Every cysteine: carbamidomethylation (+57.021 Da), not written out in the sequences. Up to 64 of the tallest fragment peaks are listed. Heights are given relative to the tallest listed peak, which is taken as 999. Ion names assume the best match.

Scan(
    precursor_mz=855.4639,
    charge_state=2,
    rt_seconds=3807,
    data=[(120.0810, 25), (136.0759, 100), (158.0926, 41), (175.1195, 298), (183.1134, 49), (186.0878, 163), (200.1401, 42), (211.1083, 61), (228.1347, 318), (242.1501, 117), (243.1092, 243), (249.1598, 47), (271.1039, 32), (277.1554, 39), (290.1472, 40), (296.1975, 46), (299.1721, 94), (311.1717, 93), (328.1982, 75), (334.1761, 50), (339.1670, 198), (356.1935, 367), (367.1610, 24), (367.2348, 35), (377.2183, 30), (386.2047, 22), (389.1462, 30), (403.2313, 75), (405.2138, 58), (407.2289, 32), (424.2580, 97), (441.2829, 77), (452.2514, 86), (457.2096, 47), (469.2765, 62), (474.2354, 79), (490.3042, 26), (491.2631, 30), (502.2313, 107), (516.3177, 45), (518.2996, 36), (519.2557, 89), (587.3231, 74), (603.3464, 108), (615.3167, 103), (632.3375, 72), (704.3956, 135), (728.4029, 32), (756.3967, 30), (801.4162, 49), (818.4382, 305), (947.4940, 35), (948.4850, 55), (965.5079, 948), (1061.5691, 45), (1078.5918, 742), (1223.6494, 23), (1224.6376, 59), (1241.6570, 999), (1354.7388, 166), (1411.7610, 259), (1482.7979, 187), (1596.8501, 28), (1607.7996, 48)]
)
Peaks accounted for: 175.1195 = y1 +R, 290.1472 = y2 +D, 403.2313 = y3 +L, 516.3177 = y4 +I, 603.3464 = y5 +S, 704.3956 = y6 +T, 818.4382 = y7 +N, 965.5079 = y8 +F, 1078.5918 = y9 +I, 1241.6570 = y10 +Y, 1354.7388 = y11 +L, 1411.7610 = y12 +G, 1482.7979 = y13 +A, 1596.8501 = y14 +N, 228.1347 = b2 +IN, 299.1721 = b3 +A, 356.1935 = b4 +G, 469.2765 = b5 +L, 632.3375 = b6 +Y, 158.0926 = y1-NH3, 386.2047 = y3-NH3, 801.4162 = y7-NH3, 947.4940 = y8-H2O, 948.4850 = y8-NH3, 1061.5691 = y9-NH3, 1223.6494 = y10-H2O, 1224.6376 = y10-NH3, 211.1083 = b2-NH3, 339.1670 = b4-NH3, 452.2514 = b5-NH3, 615.3167 = b6-NH3, 728.4029 = b7-NH3, 200.1401 = a2, 328.1982 = a4, 441.2829 = a5, 186.0878 = internal-NA, 242.1501 = internal-AGL, 243.1092 = internal-NAG, 249.1598 = internal-LY-CO, 277.1554 = internal-LY, 334.1761 = internal-GLY, 405.2138 = internal-AGLY, 120.0810 = F immonium, 136.0759 = Y immonium
Candidates:
1. INAGLYIFNTSILDR - 99%
PTMs: none | Elemental formula: C78H124N20O23 | Calculated mass: 1708.9148 Da | Backbone bonds with an ion: 14 of 14 | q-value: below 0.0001 | Source protein: Mannose-1-phosphate guanyltransferase (MPG1, Q4I1Y5) | Taxon: Gibberella zeae | Precursor neutral mass: 1708.913 Da | Order not fixed by the main ion series: none

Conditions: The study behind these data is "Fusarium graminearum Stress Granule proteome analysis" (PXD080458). Derived from Fusarium graminearum. Recorded for this sample: extract: stress granule-enriched fraction. Digest: trypsin. Source instrument: Q Exactive.